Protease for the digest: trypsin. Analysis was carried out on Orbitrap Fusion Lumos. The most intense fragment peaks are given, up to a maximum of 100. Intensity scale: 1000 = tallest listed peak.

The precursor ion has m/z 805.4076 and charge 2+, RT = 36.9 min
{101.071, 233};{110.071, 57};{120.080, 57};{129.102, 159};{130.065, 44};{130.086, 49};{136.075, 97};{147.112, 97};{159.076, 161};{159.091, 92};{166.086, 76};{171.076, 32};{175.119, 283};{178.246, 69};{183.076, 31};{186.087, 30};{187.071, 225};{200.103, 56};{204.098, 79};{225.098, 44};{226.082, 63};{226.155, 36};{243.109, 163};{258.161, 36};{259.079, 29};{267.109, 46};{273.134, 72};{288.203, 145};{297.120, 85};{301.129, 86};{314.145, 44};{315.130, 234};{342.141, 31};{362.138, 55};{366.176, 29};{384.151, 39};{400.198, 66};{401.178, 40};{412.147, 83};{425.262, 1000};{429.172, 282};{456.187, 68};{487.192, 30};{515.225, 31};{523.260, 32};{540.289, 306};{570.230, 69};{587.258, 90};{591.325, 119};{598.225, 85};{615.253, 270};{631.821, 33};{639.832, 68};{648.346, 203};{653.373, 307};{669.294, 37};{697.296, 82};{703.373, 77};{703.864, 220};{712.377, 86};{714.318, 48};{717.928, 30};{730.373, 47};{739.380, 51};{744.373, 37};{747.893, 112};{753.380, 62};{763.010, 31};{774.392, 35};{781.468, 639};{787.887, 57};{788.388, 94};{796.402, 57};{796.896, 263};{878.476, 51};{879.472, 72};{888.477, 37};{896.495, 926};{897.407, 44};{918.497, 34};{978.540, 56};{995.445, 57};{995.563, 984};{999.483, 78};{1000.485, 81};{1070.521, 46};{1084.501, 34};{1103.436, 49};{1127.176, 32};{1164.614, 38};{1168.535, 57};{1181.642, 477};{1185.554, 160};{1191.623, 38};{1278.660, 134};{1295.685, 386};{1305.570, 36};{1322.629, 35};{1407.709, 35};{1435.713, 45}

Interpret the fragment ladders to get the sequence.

With m/z 805.4076 and charge 2+, the precursor has a neutral mass of 1608.801 Da.

We read the y series from the C-terminus, starting from water plus a proton (19.018):
y1 175.119: +156.101 = R
y2 288.203: +113.084 = L/I
y3 425.262: +137.059 = H
y4 540.289: +115.027 = D
y5 653.373: +113.084 = L/I
y6 781.468: +128.095 = K
y7 896.495: +115.027 = D
y8 995.563: +99.068 = V
y9 1181.642: +186.079 = W
y10 1295.685: +114.043 = N
Spacing between the final y ion and MH+: 314.12 = possibly Q + W (order not shown)

With a proton (1.007) as the starting point, the b ladder from the N-terminus reads:
b? 187.071: +186.064 = possibly W, or A + D, or E + G (order not shown)
b? 315.130: +128.059 = Q
b? 429.172: +114.042 = N
b? 615.253: +186.081 = W
b? 714.318: +99.065 = V
b? 1070.521: +356.203 = an unassigned stretch
b? 1185.554: +115.033 = D
Remainder from the last b ion to MH+ minus water: 406.24 = an unassigned stretch

Combined: {186.064}QNWVDKLDHLR. These steps give only the mass of each gap. I and L are not distinguished.

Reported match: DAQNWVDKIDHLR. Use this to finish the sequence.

- DA: calculated 186.064, observed 186.064
The whole peptide comes to 1608.801 Da, against 1608.801 measured.

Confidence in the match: 99%
Assigned peaks: 175.119: y1 +R, 288.203: y2 +L, 425.262: y3 +H, 540.289: y4 +D, 653.373: y5 +I, 781.468: y6 +K, 896.495: y7 +D, 995.563: y8 +V, 1181.642: y9 +W, 591.325: y9^2, 1295.685: y10 +N, 648.346: y10^2, 712.377: y11^2 +Q, 747.893: y12^2 +A, 187.071: b2 +DA, 315.130: b3 +Q, 429.172: b4 +N, 615.253: b5 +W, 714.318: b6 +V, 1070.521: b9 +DKI, 1185.554: b10 +D, 523.260: y4-17, 878.476: y7-18, 879.472: y7-17, 978.540: y8-17, 1164.614: y9-17, 1278.660: y10-17, 639.832: y10-17^2, 703.373: y11-18^2, 703.864: y11-17^2, 739.380: y12-17^2, 297.120: b3-18, 412.147: b4-17, 598.225: b5-17, 697.296: b6-17, 1168.535: b10-17, 159.076: a2, 401.178: a4, 587.258: a5, 796.402: precursor-18^2, 796.896: precursor-17^2, 200.103: int(AQ), 243.109: int(QN), 273.134: int(NW-28), 301.129: int(NW), 314.145: int(AQN), 366.176: int(IDH), 400.198: int(NWV), 515.225: int(NWVD), 101.071: imm Q, 110.071: imm H, 159.091: imm W